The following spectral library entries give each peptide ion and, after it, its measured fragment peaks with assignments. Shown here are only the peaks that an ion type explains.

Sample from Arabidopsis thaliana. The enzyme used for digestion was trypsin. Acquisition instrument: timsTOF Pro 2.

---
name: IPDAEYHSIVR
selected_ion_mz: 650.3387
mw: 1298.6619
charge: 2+
MZ: [326.175, 413.166, 474.300, 526.248, 536.261, 545.269, 593.798, 594.299, 611.366, 689.324, 774.434, 903.467, 974.505, 1089.534, 1299.669]
I: [1, 3, 2, 4, 1, 3, 20, 23, 3, 2, 2, 3, 3, 4, 100]
ann: ["b3", "int(PDAE)", "y4", "b5", "y9-H2O^2+", "y9^2+", "y10^2+", "y10^2+ 13C", "y5", "b6", "y6", "y7", "y8", "y9", "p"]
Confidence: 99%